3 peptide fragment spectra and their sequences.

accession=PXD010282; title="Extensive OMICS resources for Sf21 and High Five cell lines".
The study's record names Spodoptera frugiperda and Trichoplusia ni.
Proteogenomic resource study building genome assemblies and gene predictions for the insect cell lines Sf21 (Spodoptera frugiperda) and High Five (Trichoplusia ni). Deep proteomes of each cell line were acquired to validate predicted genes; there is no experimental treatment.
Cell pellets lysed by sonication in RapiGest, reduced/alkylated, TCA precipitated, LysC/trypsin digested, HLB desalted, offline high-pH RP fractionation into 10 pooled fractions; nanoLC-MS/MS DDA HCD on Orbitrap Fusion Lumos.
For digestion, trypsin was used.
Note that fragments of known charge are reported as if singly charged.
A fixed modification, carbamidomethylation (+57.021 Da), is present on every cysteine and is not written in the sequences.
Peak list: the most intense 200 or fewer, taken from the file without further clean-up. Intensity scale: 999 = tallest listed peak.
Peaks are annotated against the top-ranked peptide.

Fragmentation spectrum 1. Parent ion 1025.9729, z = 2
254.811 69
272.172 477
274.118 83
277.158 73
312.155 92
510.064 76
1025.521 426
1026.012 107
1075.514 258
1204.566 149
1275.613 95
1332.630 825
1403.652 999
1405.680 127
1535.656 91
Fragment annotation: 272.172 y2 | 1075.514 y9 | 1204.566 y10 | 1275.613 y11 | 1332.630 y12 | 1403.652 y13 | 312.155 b3-H2O
Candidates:
* LTDWMAGAESCLQSVEPR via the M+1 peak - 0.90
Theoretical neutral mass: 2048.9296 Da
Protein: Uncharacterized protein LOC113494126 isoform X1 (LOC113494126, A0A7E5VIJ3)
Measured neutral mass: 2049.931 Da (M+1 peak)

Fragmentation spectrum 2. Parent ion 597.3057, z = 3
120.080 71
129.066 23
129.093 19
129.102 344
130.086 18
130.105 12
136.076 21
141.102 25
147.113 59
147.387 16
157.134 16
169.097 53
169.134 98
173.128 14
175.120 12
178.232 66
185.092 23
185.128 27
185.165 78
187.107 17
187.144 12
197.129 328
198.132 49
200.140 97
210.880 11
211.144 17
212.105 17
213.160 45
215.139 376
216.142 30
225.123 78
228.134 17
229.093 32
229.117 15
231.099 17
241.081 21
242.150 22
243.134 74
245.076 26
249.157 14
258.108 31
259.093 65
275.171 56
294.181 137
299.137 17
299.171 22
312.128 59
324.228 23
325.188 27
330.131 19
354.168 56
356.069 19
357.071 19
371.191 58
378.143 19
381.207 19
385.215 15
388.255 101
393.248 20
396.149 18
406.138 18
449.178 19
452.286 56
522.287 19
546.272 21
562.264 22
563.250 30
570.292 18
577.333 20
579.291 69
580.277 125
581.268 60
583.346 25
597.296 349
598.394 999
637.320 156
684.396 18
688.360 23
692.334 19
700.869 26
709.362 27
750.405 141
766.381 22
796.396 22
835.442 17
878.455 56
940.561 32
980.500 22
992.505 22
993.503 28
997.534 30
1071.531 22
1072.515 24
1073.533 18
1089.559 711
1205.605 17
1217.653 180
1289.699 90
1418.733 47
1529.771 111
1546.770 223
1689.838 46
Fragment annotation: 147.113 y1 | 294.181 y2 | 393.248 y3 | 197.129 y3²⁺ | 522.287 y4 | 637.320 y5 | 750.405 y6 | 878.455 y8 | 992.505 y9 | 1089.559 y10 | 1217.653 y11 | 709.362 y13²⁺ | 1546.770 y14 | 243.134 b2 | 129.102 y1-H2O | 130.086 y1-NH3 | 225.123 b2-H2O | 354.168 b3-H2O | 215.139 a2 | 129.066 int(GA) | 157.134 int(AL-CO) | 185.128 int(AL) | 200.140 int(AK) | 212.105 int(PN) | 229.117 int(LD) | 231.099 int(EE-CO) | 241.081 int(EE-H2O) | 242.150 int(GAL) | 245.076 int(DE) | 259.093 int(EE) | 330.131 int(EEA) | 120.080 immonium F | 130.105 y1-H2O isotope | 216.142 a2 isotope | 993.503 y9 isotope
Candidates:
* EIEEAKPNGALDEVFK via the M+1 peak - 0.99
Theoretical neutral mass: 1787.8941 Da
Measured neutral mass: 1788.895 Da (M+1 peak)

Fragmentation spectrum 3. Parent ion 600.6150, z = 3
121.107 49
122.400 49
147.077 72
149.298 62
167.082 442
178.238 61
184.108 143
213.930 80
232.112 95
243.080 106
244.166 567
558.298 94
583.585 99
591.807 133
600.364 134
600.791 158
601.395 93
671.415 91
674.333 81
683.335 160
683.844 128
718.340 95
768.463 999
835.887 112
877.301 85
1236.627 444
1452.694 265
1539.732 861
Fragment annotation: 244.166 y2 | 671.415 y6 | 768.463 y7 | 1236.627 y11 | 683.335 y12²⁺ | 1452.694 y13 | 1539.732 y14 | 835.887 y15²⁺ | 674.333 y12-H2O²⁺ | 718.340 y13-NH3²⁺ | 243.080 b2-NH3 | 877.301 b8-NH3 | 232.112 a2
Candidates:
* QMSSESEDHPVLSQPK via the M+1 peak - 0.99
Theoretical neutral mass: 1797.8203 Da
Protein: Uncharacterized protein LOC113492339 isoform X1 (LOC113492339, A0A7E5VBF2)
Measured neutral mass: 1798.823 Da (M+1 peak)